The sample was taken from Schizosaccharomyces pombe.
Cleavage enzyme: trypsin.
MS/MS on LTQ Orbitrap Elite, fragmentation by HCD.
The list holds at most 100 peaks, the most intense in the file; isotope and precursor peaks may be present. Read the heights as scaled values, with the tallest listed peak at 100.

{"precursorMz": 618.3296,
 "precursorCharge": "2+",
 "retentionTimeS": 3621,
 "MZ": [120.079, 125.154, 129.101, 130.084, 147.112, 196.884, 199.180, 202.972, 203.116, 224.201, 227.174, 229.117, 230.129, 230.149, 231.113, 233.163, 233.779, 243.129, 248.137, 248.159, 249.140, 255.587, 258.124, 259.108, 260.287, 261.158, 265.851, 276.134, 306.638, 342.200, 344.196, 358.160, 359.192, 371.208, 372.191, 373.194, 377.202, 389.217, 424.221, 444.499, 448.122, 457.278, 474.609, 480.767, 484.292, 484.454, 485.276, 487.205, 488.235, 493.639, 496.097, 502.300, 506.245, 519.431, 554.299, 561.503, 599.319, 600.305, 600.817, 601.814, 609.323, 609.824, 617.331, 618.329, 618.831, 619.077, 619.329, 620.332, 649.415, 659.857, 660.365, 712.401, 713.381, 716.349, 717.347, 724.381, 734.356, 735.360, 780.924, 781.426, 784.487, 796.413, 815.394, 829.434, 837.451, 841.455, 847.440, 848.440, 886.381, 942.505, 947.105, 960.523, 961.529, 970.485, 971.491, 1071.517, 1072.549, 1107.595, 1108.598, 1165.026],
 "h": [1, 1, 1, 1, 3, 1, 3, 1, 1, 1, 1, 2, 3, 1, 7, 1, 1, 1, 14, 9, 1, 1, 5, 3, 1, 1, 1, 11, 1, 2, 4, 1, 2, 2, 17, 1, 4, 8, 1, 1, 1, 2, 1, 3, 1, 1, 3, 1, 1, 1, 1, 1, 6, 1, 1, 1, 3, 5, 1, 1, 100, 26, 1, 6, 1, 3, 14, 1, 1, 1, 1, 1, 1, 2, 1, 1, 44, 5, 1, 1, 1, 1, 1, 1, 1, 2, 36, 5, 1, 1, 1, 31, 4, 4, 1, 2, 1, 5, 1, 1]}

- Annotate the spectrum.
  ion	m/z
y1 +K	147.112
y2 +T	248.159
y3 +E	377.202
y4 +E	506.245
y6 +DL	734.356
y7 +L	847.440
y7^2+	424.221
y8 +L	960.523
y8^2+	480.767
y9 +F	1107.595
y9^2+	554.299
b2 +QF	276.134
b3 +L	389.217
b4 +L	502.300
y1-18	129.101
y1-17	130.084
y2-18	230.149
y3-18	359.192
y4-18	488.235
y6-18	716.349
y7-18	829.434
y8-18	942.505
b2-18	258.124
b2-17	259.108
b3-18	371.208
b3-17	372.191
b4-18	484.292
b4-17	485.276
b5-18	599.319
b5-17	600.305
b6-18	712.401
b6-17	713.381
b8-18	970.485
a2	248.137
p-18^2+	609.323
p^2+	618.329
int LL-28	199.180
int LL	227.174
int LD	229.117
int FL-28	233.163
int FL	261.158
int LLD	342.200
int DLE	358.160
int DLEE	487.205
Imm-F	120.079
a2 M+1	249.140
b3-17 M+1	373.194
p-18^2+ M+1	609.824
p^2+ M+1	618.831
y6-18 M+1	717.347
y6 M+1	735.360
y7 M+1	848.440
y8 M+1	961.529
b8-18 M+1	971.491
y9 M+1	1108.598

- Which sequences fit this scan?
  1) QFLLDLEETK (99%)

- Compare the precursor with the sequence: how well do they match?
  The calculated m/z is 618.3295, so the error is +0.1 ppm.

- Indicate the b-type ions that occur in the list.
  b2, b3 and b4.

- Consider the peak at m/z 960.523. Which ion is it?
  m/z 960.523 is identified as y8, representing the last 8 residues (LLDLEETK), charge 1+.

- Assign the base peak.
  Ion: p-18^2+. m/z: 609.323. Corresponds to the whole peptide after loss of water.